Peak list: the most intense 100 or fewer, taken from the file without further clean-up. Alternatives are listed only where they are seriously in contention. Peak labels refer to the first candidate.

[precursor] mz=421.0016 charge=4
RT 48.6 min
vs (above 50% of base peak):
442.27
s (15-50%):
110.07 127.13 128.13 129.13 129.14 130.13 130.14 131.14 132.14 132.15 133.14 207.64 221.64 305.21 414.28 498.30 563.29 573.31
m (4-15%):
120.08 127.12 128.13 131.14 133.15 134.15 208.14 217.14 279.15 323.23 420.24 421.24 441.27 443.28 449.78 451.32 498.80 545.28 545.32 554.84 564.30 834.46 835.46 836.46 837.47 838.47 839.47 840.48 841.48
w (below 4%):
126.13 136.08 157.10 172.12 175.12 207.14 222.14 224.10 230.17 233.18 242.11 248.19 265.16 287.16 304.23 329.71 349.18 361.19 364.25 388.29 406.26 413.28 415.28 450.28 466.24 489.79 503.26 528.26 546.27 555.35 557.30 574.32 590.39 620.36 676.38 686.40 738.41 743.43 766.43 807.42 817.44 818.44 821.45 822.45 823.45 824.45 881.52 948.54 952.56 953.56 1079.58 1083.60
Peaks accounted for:
451.32 y1 +K[TMTpro]
406.26 y4^2+ +GFR
449.78 y5^2+ +S
498.30 y6^2+ +P
554.84 y7^2+ +L
620.36 y8^2+ +M
442.27 b1 +[TMTpro]-H
221.64 b1^2+
573.31 b2 +M
287.16 b2^2+
686.40 b3 +L
590.39 y2-NH3
881.52 y5-NH3
489.79 y6-NH3^2+
414.28 a1
545.32 a2
224.10 internal PSG-H2O
242.11 internal PSG
545.28 internal PSGFR
110.07 H immonium
120.08 F immonium
305.21 whole tag
126.13 reporter
127.12 reporter
127.13 reporter
128.13 reporter
128.13 reporter
129.13 reporter
129.14 reporter
130.13 reporter
130.14 reporter
131.14 reporter
131.14 reporter
132.14 reporter
132.15 reporter
133.14 reporter
133.15 reporter
134.15 reporter
222.14 b1^2+ isotope
415.28 a1 isotope
443.28 b1 isotope
450.28 y5^2+ isotope
498.80 y6^2+ isotope
555.35 y7^2+ isotope
574.32 b2 isotope
Suggested sequence: [TMTpro]-HMLPSGFRK[TMTpro]
Confidence: 99%
Mods: a TMTpro tag on the N-terminus and a TMTpro tag on K9
Monoisotopic mass: 1679.9791 Da
Backbone bonds with an ion: 6 of 8
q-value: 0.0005
Measured neutral mass: 1679.977 Da
Stretches of unproven order: G6-R8

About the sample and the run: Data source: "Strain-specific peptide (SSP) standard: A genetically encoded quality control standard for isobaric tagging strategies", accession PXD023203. Source organism: Mus musculus. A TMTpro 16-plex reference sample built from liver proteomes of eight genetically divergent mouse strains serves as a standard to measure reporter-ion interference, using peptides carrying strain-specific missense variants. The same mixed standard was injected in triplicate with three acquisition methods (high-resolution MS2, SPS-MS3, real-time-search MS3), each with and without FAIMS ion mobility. Experimental condition: material: liver; mixed channels: liver from 8 mouse strains (129S1/SvImJ, A/J, C57BL/6J, CAST/EiJ, NOD/ShiLtJ, NZO/HlLtJ, PWK/PhJ, WSB/EiJ). The digest was prepared with trypsin. Measured on Orbitrap Eclipse (HCD).